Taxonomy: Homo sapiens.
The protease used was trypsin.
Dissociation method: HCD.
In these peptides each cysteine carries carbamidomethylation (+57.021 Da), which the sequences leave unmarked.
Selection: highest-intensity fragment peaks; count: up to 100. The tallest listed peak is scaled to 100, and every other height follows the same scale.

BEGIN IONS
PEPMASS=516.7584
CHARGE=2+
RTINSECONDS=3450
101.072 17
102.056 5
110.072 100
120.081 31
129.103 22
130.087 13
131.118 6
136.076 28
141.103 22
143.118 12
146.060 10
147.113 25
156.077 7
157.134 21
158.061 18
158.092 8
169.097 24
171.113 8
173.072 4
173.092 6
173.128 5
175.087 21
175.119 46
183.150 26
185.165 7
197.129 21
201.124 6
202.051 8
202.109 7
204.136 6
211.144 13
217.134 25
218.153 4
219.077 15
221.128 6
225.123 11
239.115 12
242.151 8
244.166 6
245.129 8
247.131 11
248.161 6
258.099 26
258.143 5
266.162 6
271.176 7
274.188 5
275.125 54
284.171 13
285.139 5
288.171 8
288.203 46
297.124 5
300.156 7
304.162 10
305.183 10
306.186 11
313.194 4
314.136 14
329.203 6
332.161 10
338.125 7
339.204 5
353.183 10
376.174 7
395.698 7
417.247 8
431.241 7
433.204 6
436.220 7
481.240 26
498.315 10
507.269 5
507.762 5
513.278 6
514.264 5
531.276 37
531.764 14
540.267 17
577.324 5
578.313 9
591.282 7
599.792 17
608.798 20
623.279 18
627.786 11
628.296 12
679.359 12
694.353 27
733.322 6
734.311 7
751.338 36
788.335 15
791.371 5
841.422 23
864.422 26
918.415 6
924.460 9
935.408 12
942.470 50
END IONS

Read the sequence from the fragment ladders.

The neutral mass calculated from the precursor m/z 516.7584 and charge 2+ is 1031.502 Da.

y ladder from the C-terminus, baseline water + proton = 19.018:
y1 175.119: +156.101 = R
y2 304.162: +129.043 = E
y3 433.204: +129.042 = E
y4 623.279: +190.075 = W(+3.99)
y5 751.338: +128.059 = Q
y6 864.422: +113.084 = L/I
Last y ion to MH+: 168.09 = a mass that would fit A + P

That gives [168.09 Da]LQW[+3.9949]EER; these steps do not settle the rest. Any L could be I.

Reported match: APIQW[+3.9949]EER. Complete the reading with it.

168.09 Da is AP, whose residues add up to 168.090.
Its calculated mass is 1031.504 Da, and the precursor gives 1031.502.

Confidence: 0.90
Labelled peaks: 101.072 = Q immonium; 102.056 = E immonium; 141.103 = a2+; 158.092 = y1-NH3+; 169.097 = b2+; 175.119 = y1+; 304.162 = y2+; 376.174 = y5++; 433.204 = y3+; 481.240 = y7++; 623.279 = y4+; 733.322 = y5-H2O+; 734.311 = y5-NH3+; 751.338 = y5+; 864.422 = y6+